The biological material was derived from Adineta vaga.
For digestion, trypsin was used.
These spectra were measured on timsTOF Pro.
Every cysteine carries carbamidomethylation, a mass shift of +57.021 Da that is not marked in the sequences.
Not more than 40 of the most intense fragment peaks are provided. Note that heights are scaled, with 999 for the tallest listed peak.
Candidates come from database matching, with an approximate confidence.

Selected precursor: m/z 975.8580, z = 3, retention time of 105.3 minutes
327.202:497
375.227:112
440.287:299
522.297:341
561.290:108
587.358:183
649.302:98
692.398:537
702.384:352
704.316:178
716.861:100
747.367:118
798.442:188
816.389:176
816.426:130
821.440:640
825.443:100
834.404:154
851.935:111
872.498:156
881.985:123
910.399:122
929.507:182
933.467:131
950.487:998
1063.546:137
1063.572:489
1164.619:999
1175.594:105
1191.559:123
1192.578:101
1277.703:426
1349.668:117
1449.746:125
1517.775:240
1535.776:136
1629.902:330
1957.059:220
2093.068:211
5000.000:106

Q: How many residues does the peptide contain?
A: The peptide has 27 residues.

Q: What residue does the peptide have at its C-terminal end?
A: Lysine, written K.

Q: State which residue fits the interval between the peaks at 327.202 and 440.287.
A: The observed gap, 113.085, agrees with the residue mass of leucine or isoleucine (L/I), 113.084.

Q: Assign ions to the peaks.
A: {"b3": 327.202, "y3": 375.227, "b4": 440.287, "y4": 522.297, "b5": 587.358, "y6": 692.398, "b6": 702.384, "b7-NH3": 798.442, "y7": 821.440, "b8": 872.498, "b9": 929.507, "y8-NH3": 933.467, "y8": 950.487, "y9": 1063.572, "y10": 1164.619, "y11": 1277.703, "b13": 1349.668, "b15-H2O": 1517.775, "b15": 1535.776, "y20-H2O": 2093.068}

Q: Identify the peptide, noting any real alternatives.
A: {"NVLIFDLGGGTFDVSILTIEEGIFEVK": "near certain"}

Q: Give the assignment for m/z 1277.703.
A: m/z 1277.703, ion y11, the last 11 residues (LTIEEGIFEVK), charge 1+.

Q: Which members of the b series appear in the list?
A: b3, b4, b5, b6, b8, b9, b13 and b15.

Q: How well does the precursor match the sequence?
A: Theoretical m/z = 975.8547, thus error = +3.4 ppm.